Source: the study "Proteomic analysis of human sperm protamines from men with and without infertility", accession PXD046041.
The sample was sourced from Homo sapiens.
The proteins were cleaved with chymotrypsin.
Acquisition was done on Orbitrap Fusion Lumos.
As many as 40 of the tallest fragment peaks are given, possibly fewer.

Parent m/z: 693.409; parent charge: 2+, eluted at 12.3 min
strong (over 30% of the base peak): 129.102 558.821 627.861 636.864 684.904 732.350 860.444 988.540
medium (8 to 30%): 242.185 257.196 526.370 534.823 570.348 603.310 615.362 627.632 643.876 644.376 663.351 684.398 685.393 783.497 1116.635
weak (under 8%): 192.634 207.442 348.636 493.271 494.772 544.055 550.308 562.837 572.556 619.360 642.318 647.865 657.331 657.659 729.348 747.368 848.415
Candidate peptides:
1. VGIKKKEERADL (99%)
Chemical formula: C60H108N18O19; Matched intensity: 72%; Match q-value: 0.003; Species: Homo sapiens; Measured neutral mass: 1384.803 Da; Residues whose order the peaks leave open: E8-A10
Annotation:
- a2, 129.102
- a3, 242.185
- int. KK, 257.196
- y8++, 494.772
- b5, 526.370
- y9-NH3++, 550.308
- y9++, 558.821
- b10++, 570.348
- y5, 603.310
- y10++, 615.362
- b11++, 627.861
- y11++, 643.876
- y11++ 13C, 644.376
- precursor-H2O++, 684.398
- y6, 732.350
- y7, 860.444
- y8, 988.540
- y9, 1116.635